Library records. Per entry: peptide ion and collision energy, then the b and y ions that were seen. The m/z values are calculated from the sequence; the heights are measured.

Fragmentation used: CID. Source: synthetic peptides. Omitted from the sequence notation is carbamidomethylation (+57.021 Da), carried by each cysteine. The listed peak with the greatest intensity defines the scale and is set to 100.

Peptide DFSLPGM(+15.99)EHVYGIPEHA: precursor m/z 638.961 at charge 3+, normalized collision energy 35
{1559.720, 1} = b14, {1462.667, 1} = b13, {1452.658, 1} = y13,
{1151.548, 1} = y10, {1129.498, 1} = b10, {1030.430, 1} = b9,
{1022.505, 1} = y9, {913.414, 3} = b16++, {900.425, 1} = y16++,
{893.371, 1} = b8, {885.446, 4} = y8, {844.885, 4} = b15++,
{826.891, 47} = y15++, {786.378, 2} = y7, {783.375, 12} = y14++,
{780.364, 1} = b14++, {764.328, 1} = b7, {726.832, 100} = y13++,
{678.306, 3} = y12++, {675.295, 1} = b12++, {646.784, 1} = b11++,
{623.315, 2} = y6, {617.293, 4} = b6, {576.278, 3} = y10++,
{566.293, 2} = y5, {565.253, 2} = b10++, {560.271, 2} = b5,
{463.219, 4} = b4, {453.209, 2} = y4, {443.227, 1} = y8++,
{393.693, 1} = y7++, {356.156, 1} = y3, {350.135, 4} = b3,
{312.161, 1} = y6++, {263.103, 5} = b2, {227.114, 1} = y2,
{227.108, 1} = y4++

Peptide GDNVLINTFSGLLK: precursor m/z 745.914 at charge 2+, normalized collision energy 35
{1344.716, 19} = b13, {1318.773, 1} = y12, {1231.632, 23} = b12,
{1204.730, 5} = y11, {1118.548, 2} = b11, {1105.662, 67} = y10,
{1061.526, 8} = b10, {992.578, 81} = y9, {974.494, 13} = b9,
{879.493, 100} = y8, {827.426, 5} = b8, {765.451, 19} = y7,
{726.378, 9} = b7, {717.404, 19} = y13++, {664.403, 17} = y6,
{659.890, 5} = y12++, {612.335, 49} = b6, {553.334, 1} = y10++,
{517.334, 24} = y5, {499.251, 29} = b5, {496.792, 1} = y9++,
{440.250, 2} = y8++, {430.302, 14} = y4, {386.167, 20} = b4,
{383.229, 1} = y7++, {373.281, 5} = y3, {287.099, 5} = b3,
{260.197, 16} = y2

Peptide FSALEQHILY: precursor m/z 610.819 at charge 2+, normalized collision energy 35
{1073.563, 5} = y9, {1039.557, 61} = b9, {986.531, 25} = y8,
{926.473, 79} = b8, {915.493, 17} = y7, {813.389, 12} = b7,
{802.409, 35} = y6, {676.330, 6} = b6, {673.367, 16} = y5,
{548.271, 9} = b5, {545.308, 18} = y4, {537.285, 3} = y9++,
{520.282, 100} = b9++, {493.769, 10} = y8++, {463.740, 48} = b8++,
{458.250, 2} = y7++, {419.229, 9} = b4, {408.249, 3} = y3,
{407.198, 7} = b7++, {337.187, 1} = y5++, {306.145, 8} = b3,
{295.165, 30} = y2, {235.108, 9} = b2, {182.081, 13} = y1

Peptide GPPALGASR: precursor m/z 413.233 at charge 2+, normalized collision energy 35
{671.383, 100} = y7, {651.346, 1} = b8, {574.331, 10} = y6,
{564.314, 4} = b7, {503.294, 17} = y5, {493.277, 6} = b6,
{436.255, 50} = b5, {390.210, 62} = y4, {384.722, 3} = y8++,
{336.195, 21} = y7++, {333.188, 7} = y3, {323.171, 13} = b4,
{262.151, 5} = y2, {252.150, 5} = y5++, {252.134, 5} = b3,
{175.119, 1} = y1, {155.081, 20} = b2

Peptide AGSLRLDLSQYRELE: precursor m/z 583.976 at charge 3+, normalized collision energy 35
{1265.637, 1} = y10, {1152.553, 1} = y9, {1041.569, 2} = b10,
{1037.526, 1} = y8, {924.442, 8} = y7, {913.510, 8} = b9,
{839.942, 5} = y14++, {837.410, 19} = y6, {826.478, 14} = b8,
{811.431, 20} = y13++, {801.934, 100} = b14++, {767.915, 5} = y12++,
{745.392, 35} = b13++, {713.394, 9} = b7, {711.373, 7} = y11++,
{709.352, 50} = y5, {680.870, 9} = b12++, {633.322, 1} = y10++,
{602.820, 8} = b11++, {598.367, 2} = b6, {576.780, 1} = y9++,
{546.288, 16} = y4, {521.288, 30} = b10++, {519.267, 1} = y8++,
{485.283, 3} = b5, {462.725, 16} = y7++, {457.259, 15} = b9++,
{419.209, 9} = y6++, {413.743, 10} = b8++, {390.187, 2} = y3,
{357.201, 2} = b7++, {355.179, 2} = y5++, {329.182, 1} = b4,
{299.687, 1} = b6++, {261.145, 4} = y2, {243.145, 1} = b5++,
{216.098, 1} = b3

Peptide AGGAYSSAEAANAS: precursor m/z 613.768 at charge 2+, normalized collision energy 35
{1121.486, 4} = b13, {1098.470, 1} = y12, {1050.449, 18} = b12,
{1041.448, 2} = y11, {970.411, 4} = y10, {936.406, 61} = b11,
{865.369, 23} = b10, {807.348, 15} = y9, {794.332, 23} = b9,
{720.316, 9} = y8, {665.289, 11} = b8, {633.284, 6} = y7,
{594.252, 13} = b7, {562.247, 100} = y6, {507.220, 28} = b6,
{433.204, 24} = y5, {362.167, 6} = y4, {291.130, 14} = y3,
{257.124, 6} = b4, {186.087, 5} = b3, {177.087, 2} = y2

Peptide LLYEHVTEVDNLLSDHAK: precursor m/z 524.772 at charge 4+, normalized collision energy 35
{1440.733, 1} = y13, {1313.637, 1} = b11, {1199.594, 1} = b10,
{1084.567, 1} = b9, {1012.506, 1} = y9, {985.499, 1} = b8,
{975.484, 1} = b17++, {935.453, 1} = y16++, {897.479, 1} = y8,
{871.436, 1} = b15++, {856.456, 1} = b7, {853.921, 1} = y15++,
{789.400, 2} = y14++, {783.436, 1} = y7, {770.406, 1} = b13++,
{755.409, 1} = b6, {720.870, 1} = y13++, {713.864, 4} = b12++,
{671.336, 5} = y12++, {670.352, 5} = y6, {661.665, 17} = y17+++,
{657.322, 6} = b11++, {656.340, 3} = b5, {650.658, 1} = b17+++,
{626.979, 1} = b16+++, {623.971, 100} = y16+++, {620.812, 1} = y11++,
{600.301, 2} = b10++, {569.616, 2} = y15+++, {557.268, 7} = y5,
{556.291, 1} = y10++, {542.787, 1} = b9++, {519.281, 1} = b4,
{493.253, 2} = b8++, {470.236, 1} = y4, {449.243, 2} = y8++,
{447.893, 1} = y12+++, {428.732, 1} = b7++, {414.210, 1} = y11+++,
{392.222, 1} = y7++, {390.239, 1} = b3, {378.208, 1} = b6++,
{371.196, 1} = y10+++, {355.209, 1} = y3, {338.173, 1} = y9+++,
{335.680, 1} = y6++, {328.674, 1} = b5++, {279.138, 1} = y5++,
{227.175, 5} = b2, {224.122, 1} = y6+++, {218.150, 1} = y2,
{186.427, 1} = y5+++, {178.108, 1} = y3++

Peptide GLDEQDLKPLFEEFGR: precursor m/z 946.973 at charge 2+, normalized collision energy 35
{1722.833, 1} = y14, {1718.827, 1} = b15, {1661.806, 1} = b14,
{1607.806, 1} = y13, {1514.737, 3} = b13, {1478.764, 1} = y12,
{1385.695, 3} = b12, {1350.705, 8} = y11, {1256.652, 2} = b11,
{1235.678, 27} = y10, {1122.594, 24} = y9, {1109.584, 2} = b10,
{996.500, 5} = b9, {994.499, 100} = y8, {918.462, 1} = y15++,
{899.447, 3} = b8, {897.446, 2} = y7, {861.920, 4} = y14++,
{859.917, 1} = b15++, {831.406, 1} = b14++, {804.407, 18} = y13++,
{784.362, 6} = y6, {771.352, 13} = b7, {739.886, 5} = y12++,
{693.351, 1} = b12++, {675.856, 1} = y11++, {658.268, 7} = b6,
{637.294, 4} = y5, {618.343, 1} = y10++, {561.801, 1} = y9++,
{555.295, 1} = b10++, {543.241, 2} = b5, {508.251, 6} = y4,
{450.227, 1} = b8++, {415.182, 2} = b4, {379.209, 4} = y3,
{286.140, 1} = b3